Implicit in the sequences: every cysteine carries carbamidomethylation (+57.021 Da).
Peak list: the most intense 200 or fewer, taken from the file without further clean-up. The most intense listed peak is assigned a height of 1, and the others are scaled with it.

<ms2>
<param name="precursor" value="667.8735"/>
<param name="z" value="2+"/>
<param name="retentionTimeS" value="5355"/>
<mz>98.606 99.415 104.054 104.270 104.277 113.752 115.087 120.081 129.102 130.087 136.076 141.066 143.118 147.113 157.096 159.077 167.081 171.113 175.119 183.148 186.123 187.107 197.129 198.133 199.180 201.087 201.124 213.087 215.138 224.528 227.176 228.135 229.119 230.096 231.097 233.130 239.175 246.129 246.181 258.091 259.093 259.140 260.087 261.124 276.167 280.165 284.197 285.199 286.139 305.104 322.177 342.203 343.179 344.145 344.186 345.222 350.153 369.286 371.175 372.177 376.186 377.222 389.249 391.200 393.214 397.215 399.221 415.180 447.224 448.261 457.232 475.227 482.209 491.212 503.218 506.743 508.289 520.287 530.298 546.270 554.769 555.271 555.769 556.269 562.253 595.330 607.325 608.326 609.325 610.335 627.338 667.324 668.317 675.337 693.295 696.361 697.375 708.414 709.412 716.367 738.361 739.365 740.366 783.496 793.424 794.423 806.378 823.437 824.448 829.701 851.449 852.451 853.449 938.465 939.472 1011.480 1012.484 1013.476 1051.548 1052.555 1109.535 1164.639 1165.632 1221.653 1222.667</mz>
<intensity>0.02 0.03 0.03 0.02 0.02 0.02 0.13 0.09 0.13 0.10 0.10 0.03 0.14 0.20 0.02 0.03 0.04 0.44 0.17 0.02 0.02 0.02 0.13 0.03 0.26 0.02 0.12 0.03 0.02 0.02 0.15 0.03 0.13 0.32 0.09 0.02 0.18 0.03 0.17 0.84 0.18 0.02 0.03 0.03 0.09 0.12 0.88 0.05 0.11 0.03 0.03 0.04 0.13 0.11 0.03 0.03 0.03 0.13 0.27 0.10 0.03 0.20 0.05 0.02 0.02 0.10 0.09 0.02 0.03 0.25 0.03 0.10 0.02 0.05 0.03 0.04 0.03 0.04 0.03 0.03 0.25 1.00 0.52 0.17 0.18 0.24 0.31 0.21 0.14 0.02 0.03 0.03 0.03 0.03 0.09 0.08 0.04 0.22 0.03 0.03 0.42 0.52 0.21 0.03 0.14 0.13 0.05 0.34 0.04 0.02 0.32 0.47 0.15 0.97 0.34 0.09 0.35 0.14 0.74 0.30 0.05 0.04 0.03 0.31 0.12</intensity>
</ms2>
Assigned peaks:
y1	147.113
y2	246.181
y3	377.222
y4	448.261
y5	595.330
y6	708.414
y7	823.437
y8	938.465
y9	1051.548
y10	1164.639
y11	1221.653
b2	171.113
b3	284.197
b6	627.338
y1-18	129.102
y1-17	130.087
a2	143.118
internal LLD	342.203
internal LDD	344.145
internal FAM	350.153
internal DLF	376.186
internal GLLD	399.221
internal DLFA	447.224
internal LLDD	457.232
internal DDLF	491.212
immonium M	104.054
immonium F	120.081
b3 iso1	285.199
y6 iso1	709.412
y8 iso1	939.472
y9 iso1	1052.555
y10 iso1	1165.632
Putative peptide: LGLLDDLFAMVK, confident, 99%
Mass error: +0.7 ppm | Intensity explained: 37% | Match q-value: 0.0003 | Protein: Aminopeptidase (PSYICH_LOCUS6241, A0A9P0CUU5) | Residues: 669-680 | Protein's organism: Psylliodes chrysocephalus | Observed mass: 1333.732 Da | Order not shown by the fragments: none

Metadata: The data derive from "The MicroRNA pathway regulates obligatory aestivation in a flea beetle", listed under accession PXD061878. The specimen is from Psylliodes chrysocephalus. Sample details: material: whole body, adult females (pool of 4). The peptides result from digestion with trypsin. Instrument: Q Exactive, HCD.